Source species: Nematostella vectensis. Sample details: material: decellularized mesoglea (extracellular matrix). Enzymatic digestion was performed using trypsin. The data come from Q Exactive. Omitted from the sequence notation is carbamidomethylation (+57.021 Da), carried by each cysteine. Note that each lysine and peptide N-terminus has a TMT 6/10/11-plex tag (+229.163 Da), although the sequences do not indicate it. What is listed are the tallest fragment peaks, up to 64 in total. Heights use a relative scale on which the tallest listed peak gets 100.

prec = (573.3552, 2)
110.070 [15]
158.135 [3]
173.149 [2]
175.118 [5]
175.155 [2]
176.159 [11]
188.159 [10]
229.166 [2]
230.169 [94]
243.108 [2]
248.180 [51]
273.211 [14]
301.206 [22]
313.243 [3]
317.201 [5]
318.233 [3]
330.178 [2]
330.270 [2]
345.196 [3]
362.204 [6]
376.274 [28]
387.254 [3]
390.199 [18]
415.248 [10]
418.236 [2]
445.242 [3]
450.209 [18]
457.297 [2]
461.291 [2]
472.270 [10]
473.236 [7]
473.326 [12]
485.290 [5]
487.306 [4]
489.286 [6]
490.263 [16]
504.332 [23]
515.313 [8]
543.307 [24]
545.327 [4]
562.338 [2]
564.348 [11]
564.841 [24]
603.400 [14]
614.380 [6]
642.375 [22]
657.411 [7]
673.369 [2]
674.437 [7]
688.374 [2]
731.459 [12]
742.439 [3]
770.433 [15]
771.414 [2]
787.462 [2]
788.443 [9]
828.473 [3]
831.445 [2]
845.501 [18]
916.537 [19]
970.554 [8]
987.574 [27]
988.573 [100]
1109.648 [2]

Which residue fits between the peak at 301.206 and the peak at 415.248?
The separation is 114.042, consistent with asparagine (N) at residue mass 114.043.

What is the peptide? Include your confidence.
ANGAVQK, 99%

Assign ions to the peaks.
| m/z | ion |
|---|---|
| 230.17 | cleaved tag |
| 243.11 | int(NGA) |
| 273.21 | a1 |
| 301.21 | b1 |
| 376.27 | y1 |
| 387.25 | a2 |
| 415.25 | b2 |
| 472.27 | b3 |
| 487.31 | y2-17 |
| 504.33 | y2 |
| 515.31 | a4 |
| 543.31 | b4 |
| 564.35 | prec-18^2 |
| 564.84 | prec-17^2 |
| 603.40 | y3 |
| 614.38 | a5 |
| 642.38 | b5 |
| 657.41 | y4-17 |
| 674.44 | y4 |
| 731.46 | y5 |
| 742.44 | a6 |
| 770.43 | b6 |
| 828.47 | y6-17 |
| 845.50 | y6 |

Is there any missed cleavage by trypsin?
No, none.

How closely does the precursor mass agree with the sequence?
Error -1.0 ppm vs. calculated m/z 573.3558.